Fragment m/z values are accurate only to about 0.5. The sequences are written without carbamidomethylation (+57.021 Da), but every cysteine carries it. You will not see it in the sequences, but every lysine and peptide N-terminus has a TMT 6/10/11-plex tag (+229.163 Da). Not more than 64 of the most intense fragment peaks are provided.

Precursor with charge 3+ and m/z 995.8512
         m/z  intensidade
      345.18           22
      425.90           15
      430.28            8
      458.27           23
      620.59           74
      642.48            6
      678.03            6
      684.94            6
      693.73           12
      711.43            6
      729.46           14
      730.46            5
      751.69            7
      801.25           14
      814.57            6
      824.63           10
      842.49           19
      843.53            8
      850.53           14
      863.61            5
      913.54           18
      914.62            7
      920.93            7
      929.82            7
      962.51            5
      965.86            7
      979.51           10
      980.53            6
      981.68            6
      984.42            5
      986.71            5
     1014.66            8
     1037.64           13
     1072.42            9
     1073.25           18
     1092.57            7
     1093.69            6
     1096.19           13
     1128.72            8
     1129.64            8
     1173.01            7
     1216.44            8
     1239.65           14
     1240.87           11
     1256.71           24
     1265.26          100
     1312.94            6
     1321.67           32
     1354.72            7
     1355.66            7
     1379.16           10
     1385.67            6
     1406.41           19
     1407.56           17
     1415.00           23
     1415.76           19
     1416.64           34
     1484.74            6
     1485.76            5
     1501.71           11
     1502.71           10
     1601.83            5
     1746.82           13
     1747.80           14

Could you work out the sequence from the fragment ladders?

A precursor at m/z 995.8512 with charge 3+ means a neutral mass of 2984.532 Da.

The y series goes from the C-terminus, and its starting value is water plus a proton (19.018):
y 850.53: +831.51 = an unassigned stretch
y 979.51: +128.98 = E
y 1092.57: +113.06 = L/I
y 1239.65: +147.08 = F
y 1354.72: +115.07 = D
y 1501.71: +146.99 = F
Going from the last y ion to the whole peptide (MH+): 1483.83 = an unassigned stretch

The b-ion series, read from the N-terminus, with a start of 1.007 (one proton):
b1 345.18: +344.17 = D with the terminal +229.16
b2 458.27: +113.09 = L/I
b4 642.48: +184.21 = a gap that could be A + L/I, or P + S
b5 729.46: +86.98 = S
b6 842.49: +113.03 = L/I
b7 913.54: +71.05 = A
b8 1014.66: +101.12 = T
b9 1128.72: +114.06 = N
b10 1256.71: +127.99 = Q
b11 1385.67: +128.96 = E
b 1746.82: +361.15 = an unassigned stretch

From b 1385.67, y 1501.71 and the neutral mass: 99.17 = V

Putting the steps together: DL<184.21>SLATNQEVFDFLE<831.51>. This is not a full sequence. L stands for leucine or isoleucine, which have the same mass.

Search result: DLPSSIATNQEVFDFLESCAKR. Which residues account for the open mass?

The gap of 184.21 is PS, calculated 184.085.
The gap of 831.51 is SC[Carbamidomethyl]AK[TMT6plex]R, calculated 831.459.
Its calculated mass is 2984.532 Da, and the precursor gives 2984.532.

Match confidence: confident, 99%
Interpreted peaks: 345.18 b1, 425.90 y5++, 430.28 a2, 458.27 b2, 642.48 b4, 678.03 y9++, 693.73 b11++, 711.43 b5-H2O, 729.46 b5, 730.46 b5 isotope, 801.25 y11++, 814.57 a6, 842.49 b6, 843.53 b6 isotope, 850.53 y5, 913.54 b7, 914.62 b7 isotope, 929.82 y13++, 962.51 y6-NH3, 979.51 y6, 980.53 y6 isotope, 1014.66 b8, 1072.42 y16++, 1092.57 y7, 1128.72 b9, 1216.44 y19++, 1239.65 y8, 1256.71 b10, 1321.67 y21++, 1354.72 y9, 1355.66 y9 isotope, 1385.67 b11, 1406.41 b21++, 1501.71 y10, 1502.71 y10 isotope, 1746.82 b14, 1747.80 b14 isotope